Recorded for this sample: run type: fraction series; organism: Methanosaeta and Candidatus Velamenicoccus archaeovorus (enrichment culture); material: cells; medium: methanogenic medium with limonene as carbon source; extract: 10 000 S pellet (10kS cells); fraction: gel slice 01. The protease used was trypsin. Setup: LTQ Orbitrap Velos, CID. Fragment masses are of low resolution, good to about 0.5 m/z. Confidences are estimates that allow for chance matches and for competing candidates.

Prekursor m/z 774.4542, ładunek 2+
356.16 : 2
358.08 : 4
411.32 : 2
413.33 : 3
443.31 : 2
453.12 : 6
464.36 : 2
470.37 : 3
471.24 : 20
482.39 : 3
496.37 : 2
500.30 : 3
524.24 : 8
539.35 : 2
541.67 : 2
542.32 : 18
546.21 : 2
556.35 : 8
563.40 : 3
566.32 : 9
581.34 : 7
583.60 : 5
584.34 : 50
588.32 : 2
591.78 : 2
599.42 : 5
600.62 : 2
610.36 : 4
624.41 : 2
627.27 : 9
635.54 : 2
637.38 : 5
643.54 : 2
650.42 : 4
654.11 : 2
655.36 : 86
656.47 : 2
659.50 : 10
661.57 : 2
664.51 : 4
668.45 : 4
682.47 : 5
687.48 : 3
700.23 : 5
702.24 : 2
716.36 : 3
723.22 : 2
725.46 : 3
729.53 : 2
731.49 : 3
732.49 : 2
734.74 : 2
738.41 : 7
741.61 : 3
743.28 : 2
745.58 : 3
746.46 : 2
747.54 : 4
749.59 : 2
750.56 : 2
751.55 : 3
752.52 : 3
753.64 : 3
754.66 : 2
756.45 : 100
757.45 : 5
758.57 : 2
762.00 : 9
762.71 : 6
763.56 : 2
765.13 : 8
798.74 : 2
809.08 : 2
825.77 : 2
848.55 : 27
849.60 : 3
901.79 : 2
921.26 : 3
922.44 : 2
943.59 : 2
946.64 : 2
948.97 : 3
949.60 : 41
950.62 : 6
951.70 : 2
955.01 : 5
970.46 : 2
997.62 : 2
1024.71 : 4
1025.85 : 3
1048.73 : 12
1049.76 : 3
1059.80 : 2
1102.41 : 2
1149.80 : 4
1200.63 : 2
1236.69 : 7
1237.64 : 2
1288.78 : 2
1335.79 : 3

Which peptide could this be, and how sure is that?
IVVSTVTPTGYGILK
Confidence: 99%
Not ruled out: n/a

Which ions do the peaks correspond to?
y9 (949.60), y8 (848.55), y10 (1048.73), y13-H2O 2+ (659.50), y11-H2O 2+ (566.32), b6-H2O (581.34), y12 (1236.69), y9 isotope (950.62), b7-H2O (682.47), b6 (599.42), y13 2+ (668.45), y6 (650.42), y13 (1335.79), b5 (500.30), b5-H2O (482.39), y7 (751.55), y8 isotope (849.60), y4-NH3 (413.33), y10 isotope (1049.76), y12 isotope (1237.64), b13 (1288.78)

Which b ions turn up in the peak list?
b5, b6 and b13.

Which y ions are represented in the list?
y6, y7, y8, y9, y10, y12 and y13.